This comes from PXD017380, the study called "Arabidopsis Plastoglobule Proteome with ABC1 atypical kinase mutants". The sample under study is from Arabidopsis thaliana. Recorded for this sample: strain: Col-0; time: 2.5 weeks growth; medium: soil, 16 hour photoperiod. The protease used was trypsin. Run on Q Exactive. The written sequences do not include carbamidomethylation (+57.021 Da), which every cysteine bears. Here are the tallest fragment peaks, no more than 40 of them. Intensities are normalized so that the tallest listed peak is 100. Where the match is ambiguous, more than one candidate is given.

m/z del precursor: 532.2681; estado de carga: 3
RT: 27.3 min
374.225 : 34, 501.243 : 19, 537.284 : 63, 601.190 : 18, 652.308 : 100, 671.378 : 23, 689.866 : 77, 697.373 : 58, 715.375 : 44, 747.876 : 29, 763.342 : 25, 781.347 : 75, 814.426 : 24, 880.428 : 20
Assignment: TDQRITVEDYAQR (99%)
PTMs: none
Formula: C66H107N21O25
Share of listed intensity explained: 83%
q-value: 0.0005
Annotated peaks: 652.308 is y5, 689.866 is y11^2, 781.347 is y6, 537.284 is y4, 697.373 is b6-H2O, 715.375 is b6, 763.342 is y6-H2O, 814.426 is b7, 880.428 is y7, 501.243 is b4